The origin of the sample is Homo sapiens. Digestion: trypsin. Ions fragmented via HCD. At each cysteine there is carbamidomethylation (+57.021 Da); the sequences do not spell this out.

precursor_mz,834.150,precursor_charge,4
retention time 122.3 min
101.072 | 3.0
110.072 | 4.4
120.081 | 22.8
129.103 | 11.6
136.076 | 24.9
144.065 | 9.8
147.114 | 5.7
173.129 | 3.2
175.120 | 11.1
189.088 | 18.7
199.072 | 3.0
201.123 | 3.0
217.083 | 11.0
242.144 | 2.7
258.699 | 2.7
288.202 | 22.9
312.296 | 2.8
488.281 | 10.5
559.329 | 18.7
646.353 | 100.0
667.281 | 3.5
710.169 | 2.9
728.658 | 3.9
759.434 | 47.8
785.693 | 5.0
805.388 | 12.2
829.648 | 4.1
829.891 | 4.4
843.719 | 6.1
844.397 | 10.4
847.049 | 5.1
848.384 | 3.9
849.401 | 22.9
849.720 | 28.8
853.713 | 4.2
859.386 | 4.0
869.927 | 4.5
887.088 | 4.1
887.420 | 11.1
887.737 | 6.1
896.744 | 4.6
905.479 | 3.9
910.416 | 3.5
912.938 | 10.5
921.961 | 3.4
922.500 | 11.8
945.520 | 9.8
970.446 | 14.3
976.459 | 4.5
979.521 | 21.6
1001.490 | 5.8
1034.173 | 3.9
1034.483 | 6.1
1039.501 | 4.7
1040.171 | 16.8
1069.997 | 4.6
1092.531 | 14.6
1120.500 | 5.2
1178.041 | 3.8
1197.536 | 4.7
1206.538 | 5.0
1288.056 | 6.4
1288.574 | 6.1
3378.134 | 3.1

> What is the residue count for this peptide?
Peptide length = 29 residues.

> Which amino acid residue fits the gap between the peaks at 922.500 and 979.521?
Spacing 57.021 -> glycine (G), residue mass 57.021.

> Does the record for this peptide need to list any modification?
Yes. Reportable: deamidation on N20.

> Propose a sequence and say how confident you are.
DTDSEEEIREAFRVFDKDGN[Deamidated]GYISAAELR - 0.95

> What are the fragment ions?
175.120 y1
288.202 y2
488.281 y4
559.329 y5
646.353 y6
759.434 y7
922.500 y8
979.521 y9
1001.490 y26+++
805.388 y28++++
217.083 b2
912.938 b15++
970.446 b16++
1034.483 b17++
1120.500 b19++
1178.041 b20++
785.693 b20+++
1206.538 b21++
1288.056 b22++
896.744 b23+++
905.479 y8-NH3
869.927 y16-NH3++
199.072 b2-H2O
1197.536 b21-H2O++
189.088 a2
829.648 parent-H2O++++
829.891 parent-NH3++++
173.129 int(IS-CO)
201.123 int(IS)
120.081 Imm-F
136.076 Imm-Y